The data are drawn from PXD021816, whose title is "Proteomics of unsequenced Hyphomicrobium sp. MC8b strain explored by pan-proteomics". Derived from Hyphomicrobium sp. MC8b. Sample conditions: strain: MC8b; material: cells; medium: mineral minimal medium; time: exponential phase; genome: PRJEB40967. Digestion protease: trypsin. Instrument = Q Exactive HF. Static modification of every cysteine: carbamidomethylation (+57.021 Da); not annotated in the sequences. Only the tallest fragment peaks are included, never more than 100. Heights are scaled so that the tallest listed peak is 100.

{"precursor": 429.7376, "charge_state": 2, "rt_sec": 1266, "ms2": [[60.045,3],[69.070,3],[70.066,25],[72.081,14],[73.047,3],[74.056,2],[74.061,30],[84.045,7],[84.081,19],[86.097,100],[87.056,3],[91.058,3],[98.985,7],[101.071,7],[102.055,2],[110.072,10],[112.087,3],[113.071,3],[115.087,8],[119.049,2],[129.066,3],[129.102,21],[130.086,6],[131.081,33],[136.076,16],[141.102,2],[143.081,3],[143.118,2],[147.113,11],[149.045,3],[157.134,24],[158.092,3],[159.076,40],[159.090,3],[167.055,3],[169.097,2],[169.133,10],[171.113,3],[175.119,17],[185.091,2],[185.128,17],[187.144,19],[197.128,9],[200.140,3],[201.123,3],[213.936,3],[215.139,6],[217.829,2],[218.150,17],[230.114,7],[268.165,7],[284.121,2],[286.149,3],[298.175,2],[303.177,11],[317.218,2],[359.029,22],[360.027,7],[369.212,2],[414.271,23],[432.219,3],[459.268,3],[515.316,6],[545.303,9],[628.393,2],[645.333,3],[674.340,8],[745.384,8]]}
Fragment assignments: 84.045: imm(E-H2O) | 86.097: imm(L/I) | 101.071: imm(Q) | 102.055: imm(E) | 112.087: imm(R-NH3) | 157.134: a2 | 158.092: y1-NH3 | 175.119: y1 | 185.128: b2 | 286.149: y2-NH3 | 303.177: y2 | 432.219: y3 | 545.303: y4 | 674.340: y5 | 745.384: y6
Assignment: LAEIEQR [0.95]
Elemental formula: C36H63N11O13
Error: -0.0 ppm
Explained intensity: 33%
Residues whose order the peaks leave open: none